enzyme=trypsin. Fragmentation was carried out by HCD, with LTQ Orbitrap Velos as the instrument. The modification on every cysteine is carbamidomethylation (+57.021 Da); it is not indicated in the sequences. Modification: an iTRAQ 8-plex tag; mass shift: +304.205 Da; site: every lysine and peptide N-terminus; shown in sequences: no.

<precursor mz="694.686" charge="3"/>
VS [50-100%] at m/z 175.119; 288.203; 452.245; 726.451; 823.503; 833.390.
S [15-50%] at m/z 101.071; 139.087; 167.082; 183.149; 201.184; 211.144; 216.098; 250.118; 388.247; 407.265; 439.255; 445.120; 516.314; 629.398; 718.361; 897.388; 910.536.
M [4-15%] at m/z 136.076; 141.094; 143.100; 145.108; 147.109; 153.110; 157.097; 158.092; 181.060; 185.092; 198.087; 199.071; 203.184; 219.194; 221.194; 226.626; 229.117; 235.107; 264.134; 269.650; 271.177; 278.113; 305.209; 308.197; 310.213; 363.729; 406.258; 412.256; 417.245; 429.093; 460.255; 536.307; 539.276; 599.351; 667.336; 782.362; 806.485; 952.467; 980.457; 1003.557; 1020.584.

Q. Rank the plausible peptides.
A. M(+15.99)SQDDFQSPPIVELR - confident

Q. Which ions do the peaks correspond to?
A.
726.45 y6
288.20 y2
452.25 b1
823.50 y7
833.39 b5-CH4SO
175.12 y1
897.39 b5
516.31 y4
183.15 internal PI-CO
910.54 y8
211.14 internal PI
629.40 y5
167.08 internal SP-H2O
439.26 internal PIVE
216.10 internal SQ
101.07 Imm-Q
718.36 b4-CH4SO
407.27 internal PPIV
271.18 y2-NH3
305.21 cleaved tag
157.10 internal SP-CO
308.20 internal PPI
363.73 y6^2
417.25 y3
412.26 y7^2
158.09 y1-NH3
536.31 internal PPIVE
198.09 internal SQ-H2O
310.21 internal PIV
782.36 b4
229.12 internal VE
539.28 b2
1020.58 y9-H2O
185.09 internal SP
980.46 b6-CH4SO
667.34 b3

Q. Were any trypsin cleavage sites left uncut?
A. There are none.

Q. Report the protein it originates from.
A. Engulfment and cell motility 2 (Elmo2, A0A8I6G6K9, Rattus norvegicus), residues 530 to 544.

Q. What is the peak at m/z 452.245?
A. The signal at m/z 452.245 corresponds to b1, namely the first residue (M), charge 1+.